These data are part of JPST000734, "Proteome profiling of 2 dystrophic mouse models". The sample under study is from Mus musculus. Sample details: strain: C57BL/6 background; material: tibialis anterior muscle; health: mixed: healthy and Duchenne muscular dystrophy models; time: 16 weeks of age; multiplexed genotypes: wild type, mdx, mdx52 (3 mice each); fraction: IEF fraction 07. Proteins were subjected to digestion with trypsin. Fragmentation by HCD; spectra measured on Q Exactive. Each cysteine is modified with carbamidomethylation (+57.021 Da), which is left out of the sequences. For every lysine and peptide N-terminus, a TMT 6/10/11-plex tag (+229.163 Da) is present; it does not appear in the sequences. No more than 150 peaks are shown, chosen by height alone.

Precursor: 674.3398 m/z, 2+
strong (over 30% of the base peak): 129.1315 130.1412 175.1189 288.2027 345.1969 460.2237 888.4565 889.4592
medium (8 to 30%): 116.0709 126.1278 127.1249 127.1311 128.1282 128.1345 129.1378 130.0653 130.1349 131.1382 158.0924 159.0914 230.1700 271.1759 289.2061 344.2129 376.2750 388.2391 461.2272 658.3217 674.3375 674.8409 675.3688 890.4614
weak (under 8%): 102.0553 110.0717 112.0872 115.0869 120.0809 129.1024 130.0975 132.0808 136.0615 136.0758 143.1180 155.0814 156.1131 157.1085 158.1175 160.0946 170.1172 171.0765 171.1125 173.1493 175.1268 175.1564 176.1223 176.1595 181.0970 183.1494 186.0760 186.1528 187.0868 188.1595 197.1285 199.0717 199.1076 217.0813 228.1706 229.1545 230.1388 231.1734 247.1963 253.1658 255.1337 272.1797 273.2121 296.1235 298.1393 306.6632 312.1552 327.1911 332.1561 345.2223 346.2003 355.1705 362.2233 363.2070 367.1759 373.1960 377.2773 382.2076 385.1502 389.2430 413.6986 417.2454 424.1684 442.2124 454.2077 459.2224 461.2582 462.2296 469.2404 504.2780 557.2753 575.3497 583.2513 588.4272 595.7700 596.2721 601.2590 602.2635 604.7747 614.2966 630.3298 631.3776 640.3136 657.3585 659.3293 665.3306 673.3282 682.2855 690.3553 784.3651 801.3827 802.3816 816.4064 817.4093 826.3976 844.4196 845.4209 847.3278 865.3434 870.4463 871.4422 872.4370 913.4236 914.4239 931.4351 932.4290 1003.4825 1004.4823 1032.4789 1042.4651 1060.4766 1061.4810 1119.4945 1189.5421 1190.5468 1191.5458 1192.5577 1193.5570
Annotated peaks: imm E = 102.0553; imm R-NH3 = 112.0872; reporter = 126.1278; reporter = 127.1249; reporter = 127.1311; reporter = 128.1282; reporter = 128.1345; reporter = 129.1315; reporter = 129.1378; reporter = 130.1349; reporter = 130.1412; reporter = 131.1382; y1-H2O = 157.1085; y1-NH3 = 158.0924; imm W = 159.0914; imm W M+1 = 160.0946; internal-PT-CO = 171.1125; y1 = 175.1189; y1 M+1 = 176.1223; internal-PT-H2O = 181.0970; internal-SE-H2O = 199.0717; internal-PT = 199.1076; internal-SE = 217.0813; whole tag = 230.1700; whole tag M+1 = 231.1734; y2-NH3 = 271.1759; y2-NH3 M+1 = 272.1797; y2 = 288.2027; y2 M+1 = 289.2061; b1 = 345.1969; b1 M+1 = 346.2003; y3 = 417.2454; b2-H2O = 442.2124; b2 = 460.2237; b2 M+1 = 461.2272; b2 M+2 = 462.2296; y4 = 504.2780; b3 = 557.2753; internal-PTWSE = 601.2590; internal-PTWSE M+1 = 602.2635; a4 = 630.3298; b4-H2O = 640.3136; b4 = 658.3217; b4 M+1 = 659.3293; precursor-H2O^2 = 665.3306; precursor^2 = 674.3375; precursor^2 M+1 = 674.8409; y5 = 690.3553; b5-H2O = 826.3976; y7-H2O = 870.4463; y7-H2O M+1 = 871.4422; y7 = 888.4565; y7 M+1 = 889.4592; y7 M+2 = 890.4614; b6-H2O = 913.4236; b6-H2O M+1 = 914.4239; b6 = 931.4351; y8 = 1003.4825; y8 M+1 = 1004.4823; a7 = 1032.4789; b7-H2O = 1042.4651; b7 = 1060.4766; b7 M+1 = 1061.4810
Ranked matches: {"DDPTWSELR": "very strong"}
Precursor mass error: -1.4 ppm
Backbone bonds with an ion: 8 of 8
Protein match: DmX-like protein 1 (Dmxl1, Q6PNC0)
Protein's organism: Mus musculus
Observed mass: 1346.665 Da
Order not fixed by the main ion series: none